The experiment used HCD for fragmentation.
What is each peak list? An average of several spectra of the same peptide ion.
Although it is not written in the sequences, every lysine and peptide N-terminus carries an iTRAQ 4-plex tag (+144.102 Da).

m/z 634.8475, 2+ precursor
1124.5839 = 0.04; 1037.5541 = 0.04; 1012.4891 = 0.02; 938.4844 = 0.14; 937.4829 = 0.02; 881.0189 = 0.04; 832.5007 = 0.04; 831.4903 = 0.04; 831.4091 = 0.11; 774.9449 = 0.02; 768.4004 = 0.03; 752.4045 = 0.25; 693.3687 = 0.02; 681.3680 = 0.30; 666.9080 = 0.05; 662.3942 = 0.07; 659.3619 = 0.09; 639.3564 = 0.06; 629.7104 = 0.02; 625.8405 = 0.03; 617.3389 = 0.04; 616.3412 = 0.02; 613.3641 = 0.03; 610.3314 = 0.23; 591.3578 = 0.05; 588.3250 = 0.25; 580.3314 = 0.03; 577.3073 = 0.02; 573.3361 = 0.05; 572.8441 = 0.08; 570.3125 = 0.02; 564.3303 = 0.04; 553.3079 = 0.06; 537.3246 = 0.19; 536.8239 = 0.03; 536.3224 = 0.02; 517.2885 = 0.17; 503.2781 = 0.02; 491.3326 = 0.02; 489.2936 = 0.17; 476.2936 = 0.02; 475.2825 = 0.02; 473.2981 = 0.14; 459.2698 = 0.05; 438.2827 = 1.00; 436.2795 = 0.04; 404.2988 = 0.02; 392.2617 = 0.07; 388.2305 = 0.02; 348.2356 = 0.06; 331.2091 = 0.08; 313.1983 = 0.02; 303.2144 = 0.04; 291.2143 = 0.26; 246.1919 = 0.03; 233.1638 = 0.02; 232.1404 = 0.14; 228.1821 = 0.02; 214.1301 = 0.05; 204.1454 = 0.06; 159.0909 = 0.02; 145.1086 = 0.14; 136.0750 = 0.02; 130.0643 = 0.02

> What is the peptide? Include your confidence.
SVWAAGDFK
Posterior probability: 99%
Other candidates: none

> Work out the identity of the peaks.
438.28,y2
681.37,y5
291.21,y1
588.33,b4
752.40,y6
610.33,y4
489.29,a3
517.29,b3
938.48,y7
145.11,whole tag
232.14,b1
831.41,b7
659.36,b5
331.21,b2
553.31,y3
204.15,a1
303.21,a2
1037.55,y8
625.84,prec-H2O++
313.20,b2-H2O
159.09,imm W
570.31,b4-H2O

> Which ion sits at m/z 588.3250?
m/z 588.3250: b4, the first 4 residues (SVWA), charge 1+.

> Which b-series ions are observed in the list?
b1, b2, b3, b4, b5 and b7.